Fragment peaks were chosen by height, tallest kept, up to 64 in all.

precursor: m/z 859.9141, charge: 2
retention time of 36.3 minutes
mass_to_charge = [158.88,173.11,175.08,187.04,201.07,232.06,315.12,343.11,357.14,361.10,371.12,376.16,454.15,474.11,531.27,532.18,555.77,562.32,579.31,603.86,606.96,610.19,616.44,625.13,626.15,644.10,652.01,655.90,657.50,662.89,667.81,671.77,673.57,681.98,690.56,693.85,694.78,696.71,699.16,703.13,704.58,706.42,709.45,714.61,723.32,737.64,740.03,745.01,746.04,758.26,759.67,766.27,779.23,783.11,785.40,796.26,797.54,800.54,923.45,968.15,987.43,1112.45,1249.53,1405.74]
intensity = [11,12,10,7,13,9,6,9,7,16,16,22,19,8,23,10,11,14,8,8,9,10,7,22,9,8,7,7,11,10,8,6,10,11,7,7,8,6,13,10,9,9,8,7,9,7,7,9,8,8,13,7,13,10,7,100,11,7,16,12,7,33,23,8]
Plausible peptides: {"SLIGVHGSGDPHADNSR": "secure, 99%"}
Mods: none | Formula: C70H111N25O26 | Calculated mass: 1717.8132 Da | Intensity explained: 43% | Bonds covered: 11 of 16 | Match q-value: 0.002 | Neutral mass: 1717.814 Da
Peaks accounted for: 796.26 -> y7+, 1112.45 -> y11+, 1249.53 -> y12+, 376.16 -> y3+, 923.45 -> b10+, 371.12 -> b4+, 562.32 -> y5+, 201.07 -> b2+, 699.16 -> y6+, 779.23 -> y7-NH3+, 968.15 -> y9+, 173.11 -> a2+, 175.08 -> y1+, 343.11 -> a4+, 474.11 -> y4-NH3+, 1405.74 -> y14+, 579.31 -> a6+, 616.44 -> y12-H2O++

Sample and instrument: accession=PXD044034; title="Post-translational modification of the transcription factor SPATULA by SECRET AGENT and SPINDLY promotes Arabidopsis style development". Taxonomy: Arabidopsis thaliana. GFP-Trap immunoprecipitation of SPT–sYFP from inflorescence buds, SDS-PAGE, in-gel trypsin digestion; nanoLC-MS/MS on C18 (HSS T3) with Orbitrap Eclipse/Fusion, positive mode, DDA with HCD MS2 in ion trap. Recorded for this sample: material: inflorescence. The protease used was trypsin. Tandem mass spectra were obtained by HCD. Fragment m/z values are accurate only to about 0.5.